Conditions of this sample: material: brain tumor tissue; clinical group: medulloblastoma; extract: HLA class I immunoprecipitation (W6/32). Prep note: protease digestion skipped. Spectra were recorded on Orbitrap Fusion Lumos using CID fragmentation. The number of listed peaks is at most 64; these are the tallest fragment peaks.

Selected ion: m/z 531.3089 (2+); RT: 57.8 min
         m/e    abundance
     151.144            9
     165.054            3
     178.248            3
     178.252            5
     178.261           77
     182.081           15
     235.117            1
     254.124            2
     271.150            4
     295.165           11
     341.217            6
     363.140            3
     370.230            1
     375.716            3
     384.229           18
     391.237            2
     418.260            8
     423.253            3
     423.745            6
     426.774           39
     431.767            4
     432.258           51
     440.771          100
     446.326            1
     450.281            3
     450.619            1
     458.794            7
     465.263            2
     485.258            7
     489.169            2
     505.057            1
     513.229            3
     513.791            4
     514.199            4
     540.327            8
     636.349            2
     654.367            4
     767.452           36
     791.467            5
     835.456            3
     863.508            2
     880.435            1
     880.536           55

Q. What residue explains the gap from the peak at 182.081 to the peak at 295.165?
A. Between the peaks lies a gap of 113.084, matching leucine or isoleucine (L/I), for which the residue mass is 113.084.

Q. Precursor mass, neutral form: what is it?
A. Neutral mass = 2 × (m/z − 1.00728) = 1060.603 Da.

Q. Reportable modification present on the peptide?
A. The answer is no.

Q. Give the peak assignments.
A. 182.081 -> y(1), 254.124 -> b(2)-NH3, 271.150 -> b(2), 295.165 -> y(2), 341.217 -> LNL internal, 375.716 -> b(7)-NH3++, 384.229 -> b(7)++, 431.767 -> b(8)-H2O++, 432.258 -> b(8)-NH3++, 440.771 -> b(8)++, 540.327 -> b(5), 654.367 -> b(6), 767.452 -> b(7), 791.467 -> y(7), 863.508 -> b(8)-NH3, 880.536 -> b(8)

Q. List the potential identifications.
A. NRVGLNLLY
ID confidence: 99%

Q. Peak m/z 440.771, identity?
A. Assignment for m/z 440.771: b(8)++, i.e. the first 8 residues (NRVGLNLL), charge 2+.

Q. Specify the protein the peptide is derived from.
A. Sorting nexin-17 (SNX17, Q15036), residues 217 to 225.

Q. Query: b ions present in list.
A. b2, b5, b6, b7 and b8.